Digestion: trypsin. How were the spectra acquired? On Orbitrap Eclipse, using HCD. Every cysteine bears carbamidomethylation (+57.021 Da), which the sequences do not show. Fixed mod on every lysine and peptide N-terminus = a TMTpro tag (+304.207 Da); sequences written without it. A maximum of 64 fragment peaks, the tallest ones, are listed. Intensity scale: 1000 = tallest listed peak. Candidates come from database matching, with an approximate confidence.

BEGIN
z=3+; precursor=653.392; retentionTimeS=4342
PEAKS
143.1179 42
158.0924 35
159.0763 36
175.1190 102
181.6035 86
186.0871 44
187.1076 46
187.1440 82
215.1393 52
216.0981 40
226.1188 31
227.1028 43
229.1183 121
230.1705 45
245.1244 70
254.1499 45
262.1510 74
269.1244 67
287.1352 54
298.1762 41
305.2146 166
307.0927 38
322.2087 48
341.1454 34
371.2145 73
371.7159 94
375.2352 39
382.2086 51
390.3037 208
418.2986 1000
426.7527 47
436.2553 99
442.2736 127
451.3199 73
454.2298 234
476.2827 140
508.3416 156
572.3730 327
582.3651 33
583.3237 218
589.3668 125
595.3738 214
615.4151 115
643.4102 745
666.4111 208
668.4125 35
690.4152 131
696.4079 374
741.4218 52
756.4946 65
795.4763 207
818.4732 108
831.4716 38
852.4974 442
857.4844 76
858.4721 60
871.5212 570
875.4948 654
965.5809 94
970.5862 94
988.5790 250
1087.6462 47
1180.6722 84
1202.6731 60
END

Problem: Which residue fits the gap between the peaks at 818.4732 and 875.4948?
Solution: The gap equals 57.0216 and corresponds to glycine (G), which has a residue mass of 57.0215.

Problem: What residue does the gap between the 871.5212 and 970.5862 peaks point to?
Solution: Spacing 99.0650 -> valine (V), residue mass 99.0684.

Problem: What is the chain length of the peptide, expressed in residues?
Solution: It has 16 residues.

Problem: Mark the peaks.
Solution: 175.1190 = y1; 262.1510 = y2; 375.2352 = y3; 476.2827 = y4; 589.3668 = y5; 690.4152 = y6; 818.4732 = y7; 875.4948 = y8; 988.5790 = y9; 1087.6462 = y10; 1202.6731 = y11; 418.2986 = b1; 572.3730 = b3; 643.4102 = b4; 756.4946 = b5; 871.5212 = b6; 970.5862 = b7; 158.0924 = y1-17; 245.1244 = y2-17; 857.4844 = y8-18; 858.4721 = y8-17; 390.3037 = a1; 615.4151 = a4; 186.0871 = int(GQ); 187.1440 = int(TI-28); 215.1393 = int(TI); 226.1188 = int(PGA); 229.1183 = int(ID); 269.1244 = int(GQT-18); 287.1352 = int(GQT); 454.2298 = int(PGAID); 305.2146 = cleaved tag

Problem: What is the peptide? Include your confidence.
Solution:
1. LPGAIDVIGQTITISR: almost certain, 99%